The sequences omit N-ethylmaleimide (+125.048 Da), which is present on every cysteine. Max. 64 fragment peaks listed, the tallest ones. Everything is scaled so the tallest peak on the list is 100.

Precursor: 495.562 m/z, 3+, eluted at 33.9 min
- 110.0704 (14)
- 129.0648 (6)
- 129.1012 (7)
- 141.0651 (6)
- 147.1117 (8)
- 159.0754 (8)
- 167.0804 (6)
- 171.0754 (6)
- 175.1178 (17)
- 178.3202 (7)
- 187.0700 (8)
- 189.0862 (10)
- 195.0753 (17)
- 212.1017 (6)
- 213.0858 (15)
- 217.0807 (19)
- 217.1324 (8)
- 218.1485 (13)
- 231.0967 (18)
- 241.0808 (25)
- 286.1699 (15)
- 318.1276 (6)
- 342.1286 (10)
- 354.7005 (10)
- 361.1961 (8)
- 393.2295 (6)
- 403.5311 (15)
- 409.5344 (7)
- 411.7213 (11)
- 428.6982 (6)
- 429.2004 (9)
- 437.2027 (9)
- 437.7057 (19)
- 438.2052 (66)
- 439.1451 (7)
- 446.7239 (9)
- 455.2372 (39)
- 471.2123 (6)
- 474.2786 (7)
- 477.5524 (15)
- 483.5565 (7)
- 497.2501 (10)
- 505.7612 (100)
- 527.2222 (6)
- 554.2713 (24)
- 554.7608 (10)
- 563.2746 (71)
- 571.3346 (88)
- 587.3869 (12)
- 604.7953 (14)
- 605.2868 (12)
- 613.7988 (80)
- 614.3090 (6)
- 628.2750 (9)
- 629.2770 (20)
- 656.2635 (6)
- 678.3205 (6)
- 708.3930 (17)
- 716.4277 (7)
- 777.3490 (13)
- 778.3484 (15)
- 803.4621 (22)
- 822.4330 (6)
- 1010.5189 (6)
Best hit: EETDTSNHPLWR, secure, 99%
Modified residues: none
Elemental formula: C63H93N19O23
Calculated monoisotopic mass: 1483.6692 Da
Share of listed intensity explained: 63%
Backbone bonds with an ion: 11 of 11
Observed mass: 1483.664 Da
Fragment ions: imm H = 110.0704, internal-TS-H2O = 171.0754, y1 = 175.1178, internal-TS = 189.0862, internal-TD = 217.0807, a2 = 231.0967, b2-H2O = 241.0808, y4^2 = 286.1699, internal-TDT = 318.1276, b3-H2O = 342.1286, y5^2 = 354.7005, y2 = 361.1961, y10^3 = 409.5344, y6^2 = 411.7213, y7-NH3^2 = 446.7239, y7^2 = 455.2372, y3 = 474.2786, y8-NH3^2 = 497.2501, y8^2 = 505.7612, y9-H2O^2 = 554.2713, y9-NH3^2 = 554.7608, y9^2 = 563.2746, y4 = 571.3346, y10-H2O^2 = 604.7953, y10-NH3^2 = 605.2868, y10^2 = 613.7988, y11^2 = 678.3205, y5 = 708.3930, y6 = 822.4330, y8 = 1010.5189

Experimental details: Species in the dataset: Yarrowia lipolytica and Rhodotorula toruloides. Conditions of this sample: strain: IFO0880; material: cells; method: label-free data-dependent acquisition, Orbitrap Fusion Lumos. Digest: trypsin. Fragmented by HCD.